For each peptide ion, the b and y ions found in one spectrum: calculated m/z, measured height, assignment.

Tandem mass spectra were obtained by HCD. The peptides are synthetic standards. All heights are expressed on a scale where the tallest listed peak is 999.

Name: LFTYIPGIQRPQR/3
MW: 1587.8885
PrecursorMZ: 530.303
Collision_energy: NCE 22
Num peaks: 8
261.160 170 b2
362.207 30 b3
476.278 200 y8(2+)
525.271 10 b4
532.820 110 y9(2+)
614.352 200 y10(2+)
664.875 999 y11(2+)
738.410 100 y12(2+)

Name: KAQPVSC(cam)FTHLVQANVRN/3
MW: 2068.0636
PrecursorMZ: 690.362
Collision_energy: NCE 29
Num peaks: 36
110.071 170 imm(H)
133.061 30 y1
200.139 90 b2
289.162 30 y2
328.198 290 b3
388.230 30 y3
502.273 60 y4
510.253 30 b9(2+)
524.319 30 b5
525.794 130 y9(2+)
573.310 160 y5
576.318 40 y10(2+)
578.782 330 b10(2+)
635.324 280 b11(2+)
649.852 20 y11(2+)
684.858 130 b12(2+)
701.369 400 y6
729.867 60 y12(2+)
748.888 60 b13(2+)
771.382 20 b7
773.383 180 y13(2+)
784.406 40 b14(2+)
800.437 480 y7
822.917 60 y14(2+)
841.428 10 b15(2+)
871.444 999 y15(2+)
890.962 10 b16(2+)
913.521 250 y8
918.450 50 b8
935.473 50 y16(2+)
970.992 170 y17(2+)
1019.498 170 b9
1050.580 90 y9
1151.628 40 y10
1156.557 20 b10
1298.696 20 y11

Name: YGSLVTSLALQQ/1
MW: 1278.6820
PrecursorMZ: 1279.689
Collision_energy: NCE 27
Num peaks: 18
147.076 30 y1
275.135 330 y2
308.124 30 b3
388.219 170 y3
421.208 160 b4
459.256 130 y4
520.277 210 b5
572.340 200 y5
621.324 200 b6
659.372 290 y6
708.356 170 b7
760.420 360 y7
821.440 450 b8
859.488 100 y8
892.477 999 b9
972.572 20 y9
1005.562 879 b10
1133.620 629 b11

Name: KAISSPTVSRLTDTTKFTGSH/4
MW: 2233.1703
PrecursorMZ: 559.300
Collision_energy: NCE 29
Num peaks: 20
156.077 999 y1
200.139 154 b2
313.223 77 b3
338.674 154 y6(2+)
401.178 231 y4
439.722 461 y8(2+)
548.246 461 y5
583.304 384 y16(3+)
612.315 231 y17(3+)
641.325 538 y18(3+)
676.341 154 y6
678.878 461 b13(2+)
679.020 461 y19(3+)
693.708 77 b20(3+)
702.699 538 y20(3+)
729.402 154 b14(2+)
779.925 231 b15(2+)
874.452 307 y16(2+)
917.968 154 y17(2+)
961.484 461 y18(2+)

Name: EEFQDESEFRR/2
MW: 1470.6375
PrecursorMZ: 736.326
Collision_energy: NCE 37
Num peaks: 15
175.119 862 y1
259.092 671 b2
347.685 260 y5(2+)
406.161 68 b3
412.206 999 y6(2+)
469.720 150 y7(2+)
478.288 123 y3
533.749 68 y8(2+)
607.283 575 y9(2+)
671.805 192 y10(2+)
694.363 96 y5
823.406 178 y6
938.433 96 y7
1066.491 55 y8
1297.533 137 b10